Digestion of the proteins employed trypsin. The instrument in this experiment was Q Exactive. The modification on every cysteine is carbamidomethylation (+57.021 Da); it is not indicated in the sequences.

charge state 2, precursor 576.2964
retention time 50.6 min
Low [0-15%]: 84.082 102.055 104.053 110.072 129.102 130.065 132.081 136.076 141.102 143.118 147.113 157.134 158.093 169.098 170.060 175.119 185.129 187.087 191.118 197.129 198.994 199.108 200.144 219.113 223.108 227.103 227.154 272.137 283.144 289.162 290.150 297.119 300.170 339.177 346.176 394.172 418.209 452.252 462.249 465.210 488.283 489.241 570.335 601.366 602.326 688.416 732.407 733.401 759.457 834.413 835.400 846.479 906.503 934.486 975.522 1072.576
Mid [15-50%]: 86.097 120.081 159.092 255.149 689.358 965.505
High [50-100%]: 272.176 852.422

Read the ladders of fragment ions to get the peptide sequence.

Converting the precursor at m/z 576.2964 (2+) to neutral mass gives 1150.578 Da.

Series: y; read from: C-terminus; start: water plus a proton (19.018):
y1 175.119: +156.101 = R
y2 289.162: +114.043 = N
y3 418.209: +129.047 = E
y4 489.241: +71.032 = A
y5 602.326: +113.085 = L/I
y6 689.358: +87.032 = S
y7 852.422: +163.064 = Y
y8 965.505: +113.083 = L/I
Going from the last y ion to the whole peptide (MH+): 186.08 = W

The matched peptide is WIYSLAENR, calculated mass 1150.577 Da. The steps do not tell L from I, so the letters chosen there are not shown by the ladders.

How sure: 99%
Peaks accounted for: 175.119 = y1; 289.162 = y2; 418.209 = y3; 489.241 = y4; 602.326 = y5; 689.358 = y6; 852.422 = y7; 965.505 = y8; 300.170 = b2; 158.093 = y1-NH3; 272.137 = y2-NH3; 834.413 = y7-H2O; 835.400 = y7-NH3; 272.176 = a2; 157.134 = internal-LA-CO; 185.129 = internal-LA; 86.097 = immonium L/I; 102.055 = immonium E; 136.076 = immonium Y; 159.092 = immonium W
Probable co-eluting peptide: FAAMMLVQNK [z=2] - 147.113 = y1; 219.113 = b2; 290.150 = b3; 488.283 = y4; 601.366 = y5; 732.407 = y6; 934.486 = y8